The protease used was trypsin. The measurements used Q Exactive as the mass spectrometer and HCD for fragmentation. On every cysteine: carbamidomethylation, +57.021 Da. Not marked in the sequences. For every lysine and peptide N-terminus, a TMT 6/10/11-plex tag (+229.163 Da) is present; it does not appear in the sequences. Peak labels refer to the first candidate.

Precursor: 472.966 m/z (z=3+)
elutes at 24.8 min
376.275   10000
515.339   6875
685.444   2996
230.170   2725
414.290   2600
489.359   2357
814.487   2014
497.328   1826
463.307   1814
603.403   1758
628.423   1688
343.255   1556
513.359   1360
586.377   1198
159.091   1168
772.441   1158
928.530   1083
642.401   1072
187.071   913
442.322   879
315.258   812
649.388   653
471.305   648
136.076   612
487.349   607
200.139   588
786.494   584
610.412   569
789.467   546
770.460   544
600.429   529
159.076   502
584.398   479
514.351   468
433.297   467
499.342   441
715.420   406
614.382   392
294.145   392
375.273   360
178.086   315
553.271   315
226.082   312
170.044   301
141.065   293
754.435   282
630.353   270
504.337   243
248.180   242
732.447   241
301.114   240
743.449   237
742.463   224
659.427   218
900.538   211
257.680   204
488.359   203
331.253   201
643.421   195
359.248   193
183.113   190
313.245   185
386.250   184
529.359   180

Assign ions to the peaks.
ion	m/z
y1	376.275
y2	489.359
y3	603.403
y4	732.447
y5	789.467
b1	343.255
b2	414.290
b3	515.339
b4	628.423
b5	685.444
b6	814.487
b7	928.530
y1-NH3	359.248
y3-NH3	586.377
y4-NH3	715.420
y5-NH3	772.441
b3-H2O	497.328
b4-H2O	610.412
a1	315.258
a3	487.349
a4	600.429
a6	786.494
a7	900.538
int GE-CO	159.076
int GE	187.071
int GEN	301.114
tag ion	230.170

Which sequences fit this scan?
IATIGENIK
Estimated probability: 0.99
Competing matches: none

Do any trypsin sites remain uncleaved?
There are none.

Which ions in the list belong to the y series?
y1, y2, y3, y4 and y5.

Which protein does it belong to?
Polyprotein of EF-Ts, chloroplastic (PETs, Q9SZD6), residues 694 to 702; number of other genes with the same peptide: 1.